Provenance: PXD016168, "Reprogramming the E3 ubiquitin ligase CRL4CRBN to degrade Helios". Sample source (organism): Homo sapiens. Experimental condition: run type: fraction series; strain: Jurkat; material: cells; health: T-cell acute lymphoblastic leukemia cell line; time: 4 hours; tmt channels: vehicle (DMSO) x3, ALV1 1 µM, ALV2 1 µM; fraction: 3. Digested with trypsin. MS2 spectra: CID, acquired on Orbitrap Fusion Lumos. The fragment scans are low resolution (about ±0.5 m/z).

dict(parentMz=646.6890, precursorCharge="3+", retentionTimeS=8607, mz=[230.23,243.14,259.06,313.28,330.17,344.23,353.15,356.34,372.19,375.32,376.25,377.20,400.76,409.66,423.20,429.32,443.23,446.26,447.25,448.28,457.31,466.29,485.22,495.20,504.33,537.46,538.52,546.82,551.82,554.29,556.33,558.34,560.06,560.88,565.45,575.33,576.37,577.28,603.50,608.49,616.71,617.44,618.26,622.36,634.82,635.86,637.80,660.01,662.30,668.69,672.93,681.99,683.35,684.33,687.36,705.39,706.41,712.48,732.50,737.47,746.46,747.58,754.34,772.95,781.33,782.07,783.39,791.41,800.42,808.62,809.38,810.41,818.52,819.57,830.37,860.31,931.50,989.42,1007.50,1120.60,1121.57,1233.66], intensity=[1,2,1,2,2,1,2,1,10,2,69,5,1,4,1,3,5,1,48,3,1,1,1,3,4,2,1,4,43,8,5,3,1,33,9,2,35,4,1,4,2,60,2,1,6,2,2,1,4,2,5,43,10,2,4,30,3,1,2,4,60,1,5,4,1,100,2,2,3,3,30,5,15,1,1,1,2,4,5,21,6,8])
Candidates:
* [TMT6plex]-N[Deamidated]SETFPTILEEAK[TMT6plex] | about even, 55%
Annotation:
- b12++, 782.07
- y1, 376.25
- b11++, 746.46
- b9++, 617.44
- y2, 447.25
- b10++, 681.99
- b8-H2O++, 551.82
- y3, 576.37
- b8++, 560.88
- b5, 809.38
- y4, 705.39
- b8, 1120.60
- y5, 818.52
- y8++, 565.45
- b9, 1233.66
- b8 iso1, 1121.57
- b10-H2O++, 672.93
- b7, 1007.50
- y8-H2O++, 556.33
- y1 iso1, 377.20
- b5 iso1, 810.41
- b9-H2O++, 608.49
- b7++, 504.33
- b11-H2O++, 737.47
- b12-H2O++, 772.95
- b4, 662.30
- y3 iso1, 577.28
- y4-H2O, 687.36
- b7-H2O++, 495.20
- y3-H2O, 558.34
- y4 iso1, 706.41
- y2-H2O, 429.32
- y2 iso1, 448.28
- y5-H2O, 800.42
- y5 iso1, 819.57